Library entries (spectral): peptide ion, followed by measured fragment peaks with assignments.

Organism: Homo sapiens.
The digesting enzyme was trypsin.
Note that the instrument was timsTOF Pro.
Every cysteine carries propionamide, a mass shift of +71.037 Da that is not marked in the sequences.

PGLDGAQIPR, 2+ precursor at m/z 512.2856
246.184 2
255.146 5 y2-NH3
265.147 2
268.166 5 b3
272.174 11 y2
273.125 2
283.138 2
301.160 2
329.180 2
344.127 3
350.236 2
357.217 3
361.209 3
365.186 2 b4-H2O
365.225 2
370.212 2
372.155 6
373.150 2
380.191 4
381.181 4
383.194 15 b4
385.256 3 y3
386.207 3
386.258 3
395.193 2
395.240 4
398.213 2
399.175 3
407.240 4
412.230 2
420.219 2
423.226 4
427.185 3
436.258 2
440.214 6 b5
441.200 3
451.269 3
457.240 2
459.290 2
479.265 20
483.257 4
485.233 4
489.311 3
494.238 2
496.293 10 y4-NH3
497.269 6
503.278 5 prec-H2O^2+
503.772 3 prec-NH3^2+
509.203 2
528.279 3
542.256 4
542.330 3
551.282 4
554.284 6
569.295 11
571.304 2
582.302 2
584.356 19 y5
598.319 2
602.383 15
603.336 2
618.243 2
639.313 4 b7
640.372 4
640.413 5
641.372 76 y6
644.393 2
655.349 3
656.353 4
668.360 11
698.347 3
699.398 5
707.353 4
716.422 2
717.412 7
724.443 4
734.374 4
738.393 8 y7-H2O
739.377 3 y7-NH3
756.399 78 y7
766.382 7
796.469 2
797.384 3
800.392 2
813.475 7
814.469 36
815.461 9
869.482 41 y8
891.452 4
896.458 5
908.488 6 y9-H2O
910.471 2
910.509 2
926.471 3
926.505 100 y9
936.476 2
945.503 2
1042.555 8
1042.588 2
1081.592 2
Assignment confidence: very strong

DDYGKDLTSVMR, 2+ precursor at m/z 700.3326
264.102 8
280.132 6
284.196 7
302.160 5
308.127 17
313.198 6
326.136 34
344.144 9
346.137 9
347.228 5
396.227 5
399.191 11
407.195 5
415.226 5
417.178 5
425.206 34
431.262 12
443.213 22
444.203 5
469.173 5
471.225 4
474.235 6
475.238 6 y4-NH3
475.268 8 y8^2+
482.309 7
492.260 5 y4
493.243 11
498.223 4 b9^2+
503.775 15 y9^2+
509.270 5
514.286 4
523.233 6
529.237 4
546.289 9
556.303 27
557.298 10
566.318 5
572.271 5
575.298 7 y5-H2O
581.784 17
585.307 34 y10^2+
586.293 4
587.785 5
593.308 35 y5
600.806 5
604.777 5
629.270 4
629.754 6
632.613 4
633.784 4
636.295 6
638.259 9
642.810 6 y11^2+
648.280 5
648.310 4
655.788 8
662.783 8
667.874 10
673.383 4
675.331 14
683.307 5
687.270 4
688.388 5 y6-H2O
691.324 10 prec-H2O^2+
695.276 8
706.395 23 y6
707.386 19
744.395 4
746.369 68
804.392 5 y7-NH3
809.455 7
819.372 4
821.418 100 y7
823.416 9
845.440 59
847.418 6
853.369 5
879.443 6
940.508 8
949.516 12 y8
957.520 5
958.523 51
958.558 7
965.457 25
966.474 6
978.482 6
983.512 5
1006.538 37 y9
1016.533 4
1018.478 4
1039.528 4
1040.523 5
1040.543 5
1057.572 6
1065.502 5
1098.612 5
1110.568 5
1123.527 10
1170.589 6
1287.545 4
Assignment confidence: very strong

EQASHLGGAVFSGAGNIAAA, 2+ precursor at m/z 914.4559
243.108 11 internal AGN
268.859 9
274.127 12
327.209 13
342.144 9
387.167 14
413.216 14
428.289 35
455.228 10
499.282 12
500.248 18
516.226 9
534.229 17
540.277 10 b11-H2O^2+
554.267 11
557.339 13
559.331 13
584.786 10
586.314 10
593.297 10
612.297 17 b13-H2O^2+
613.806 10
621.300 9 b13^2+
625.297 14
639.302 9
647.307 19
648.814 16
656.822 17 b14^2+
666.311 10 b6
667.316 19
667.380 9
669.825 15
676.814 10 b15-NH3^2+
684.317 13
685.335 15 b15^2+
689.372 13
705.323 11 b7-H2O
709.310 10
717.365 12
719.835 17
723.348 18 b7
729.329 10
731.354 12
731.379 17 y9
733.342 10 b16-H2O^2+
733.839 17 b16-NH3^2+
742.348 69 b16^2+
742.855 78 b16^2+ isotope
744.337 10
746.346 9
746.362 11
753.351 9
761.348 13
762.390 15
771.358 9
775.894 20
780.358 9 b8
784.901 26
789.889 34 b17-H2O^2+
790.393 53 b17-NH3^2+
796.878 10
798.891 73 b17^2+
799.393 100 b17^2+ isotope
799.885 13
812.398 16
825.906 12 b18-NH3^2+
826.410 25
833.392 10 b9-H2O
834.410 55 b18^2+
847.425 14
851.396 11 b9
852.400 17
860.921 12 b19-H2O^2+
862.985 11
869.929 10 b19^2+
870.438 24
870.953 13
871.460 27
878.437 15 y10
888.437 11
896.927 16
903.486 13
905.456 31 prec-H2O^2+
906.930 15
911.600 9
916.407 17
922.454 11
931.459 9
932.428 13
933.465 11
934.456 11
950.473 66 b10
1097.535 28 b11
1105.554 9 y13
1149.580 9
1184.558 20 b12
1242.591 21
1313.644 10
1314.611 15
1483.679 12 b16
Assignment confidence: very strong

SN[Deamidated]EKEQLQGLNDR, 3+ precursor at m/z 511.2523
228.141 10
235.106 9
260.042 12
268.127 12
283.152 9
303.177 10
308.123 9
313.658 10
314.426 9
318.568 19
325.189 50
337.080 9
343.167 9 y6-NH3^2+
346.624 9
354.140 18
387.161 10 y3-NH3
391.196 12
396.024 9
418.870 11
422.205 16
423.214 10
425.178 8
430.172 10
434.608 9
441.200 9
442.242 9
461.628 10
463.575 9
475.724 13
478.761 10
489.208 9
489.563 9
490.241 12
498.753 9
502.214 20
502.241 12
504.901 9
513.616 13
517.276 9 y4
532.253 9
543.333 13
547.290 37
552.321 12
559.796 9
572.249 9
574.297 69 y5
582.310 12
583.255 9
584.276 10
586.284 9
588.784 12
589.243 12 b5
589.282 20
599.631 9
618.934 11
633.264 12
635.285 13
636.823 10
643.808 8
653.347 11
657.373 18
660.372 11
662.305 10
668.302 10
678.356 10
681.321 10
682.275 19
685.329 21 y6-NH3
695.316 11
699.296 29 b6-H2O
700.315 26
700.863 23
702.267 9
702.352 61 y6
703.364 17
708.831 21
714.820 11
716.837 14
717.304 27 b6
722.863 12 y12^2+
723.853 17
726.388 12
733.814 10
750.287 14
777.333 22
804.310 10
815.390 11
815.444 9 y7
830.387 16 b7
870.472 20
878.387 65
915.421 9
931.410 10
931.439 9
949.420 55
950.423 100
1063.521 10
1176.544 10
1218.594 12
1247.541 9
Assignment confidence: strong